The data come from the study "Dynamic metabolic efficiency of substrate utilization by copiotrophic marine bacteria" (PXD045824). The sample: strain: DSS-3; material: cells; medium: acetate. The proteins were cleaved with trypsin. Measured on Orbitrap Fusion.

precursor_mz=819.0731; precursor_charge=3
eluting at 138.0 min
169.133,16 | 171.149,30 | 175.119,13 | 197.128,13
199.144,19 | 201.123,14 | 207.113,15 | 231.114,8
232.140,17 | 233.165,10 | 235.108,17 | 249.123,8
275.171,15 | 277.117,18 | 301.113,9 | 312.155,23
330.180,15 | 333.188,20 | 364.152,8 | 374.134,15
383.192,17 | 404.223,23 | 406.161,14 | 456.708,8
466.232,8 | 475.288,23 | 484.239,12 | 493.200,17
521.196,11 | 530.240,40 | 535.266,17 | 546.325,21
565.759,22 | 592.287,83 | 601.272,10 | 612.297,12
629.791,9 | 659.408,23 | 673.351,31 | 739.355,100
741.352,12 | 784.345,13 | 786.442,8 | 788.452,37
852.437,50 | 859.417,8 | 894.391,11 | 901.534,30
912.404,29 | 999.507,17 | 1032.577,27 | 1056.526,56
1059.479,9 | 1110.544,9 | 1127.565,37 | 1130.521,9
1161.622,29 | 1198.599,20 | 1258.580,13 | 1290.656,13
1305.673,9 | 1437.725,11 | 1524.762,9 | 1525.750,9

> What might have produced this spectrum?
* VVPVDATGAGDQFAAGFLFGMATGR, confident

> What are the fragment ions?
internal VP-CO: 169.133
a2: 171.149
y1: 175.119
internal VP: 197.128
b2: 199.144
y2: 232.140
internal GDQ: 301.113
internal PVD: 312.155
y3: 333.188
internal PVDA: 383.192
y4: 404.223
internal PVDAT: 484.239
y5: 535.266
y6: 592.287
y7: 739.355
y8: 852.437
y9: 999.507
y10: 1056.526
b12: 1110.544
y11: 1127.565
y12: 1198.599
Probable second peptide in the scan: ISFEEMLELASLGAK (2+), giving b2 201.123, y3 275.171, y5 475.288, y6 546.325, y7 659.408, y8 788.452, y9 901.534, y10 1032.577, y11 1161.622, y12 1290.656, y13 1437.725, y14 1524.762